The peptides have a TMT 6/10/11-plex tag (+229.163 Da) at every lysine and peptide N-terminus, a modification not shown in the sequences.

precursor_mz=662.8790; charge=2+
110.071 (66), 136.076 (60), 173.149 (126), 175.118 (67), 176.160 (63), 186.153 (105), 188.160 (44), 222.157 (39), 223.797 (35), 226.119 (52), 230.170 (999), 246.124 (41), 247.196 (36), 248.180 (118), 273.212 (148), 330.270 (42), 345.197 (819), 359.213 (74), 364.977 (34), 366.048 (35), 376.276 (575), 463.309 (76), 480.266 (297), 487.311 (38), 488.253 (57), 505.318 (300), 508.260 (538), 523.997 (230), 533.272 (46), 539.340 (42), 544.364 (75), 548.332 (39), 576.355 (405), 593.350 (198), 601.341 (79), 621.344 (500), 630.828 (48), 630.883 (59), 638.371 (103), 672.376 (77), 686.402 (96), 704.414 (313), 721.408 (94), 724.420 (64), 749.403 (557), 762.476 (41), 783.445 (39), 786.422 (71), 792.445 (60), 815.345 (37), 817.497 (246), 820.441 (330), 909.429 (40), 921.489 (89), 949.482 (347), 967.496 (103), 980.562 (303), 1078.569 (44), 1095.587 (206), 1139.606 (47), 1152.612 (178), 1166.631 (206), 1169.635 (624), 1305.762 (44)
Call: DYLQAEK
ID confidence: 0.99
Calculated monoisotopic mass: 1323.7440 Da
Mass error: -0.4 ppm
Explained intensity: 65%
Bond coverage: 6 of 6
Measured neutral mass: 1323.743 Da
Order not shown by the fragments: none
Matched peaks:
- 136.076: immonium Y
- 230.170: cleaved tag
- 345.197: b1
- 376.276: y1
- 480.266: a2
- 487.311: y2-H2O
- 505.318: y2
- 508.260: b2
- 576.355: y3
- 593.350: a3
- 621.344: b3
- 686.402: y4-H2O
- 704.414: y4
- 721.408: a4
- 749.403: b4
- 792.445: a5
- 817.497: y5
- 820.441: b5
- 921.489: a6
- 949.482: b6
- 980.562: y6

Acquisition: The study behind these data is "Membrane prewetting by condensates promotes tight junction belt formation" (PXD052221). The sample originates from Canis lupus familiaris. Sample conditions: strain: MDCK-II. Proteins were proteolysed with trypsin. Spectra from Orbitrap Fusion Lumos.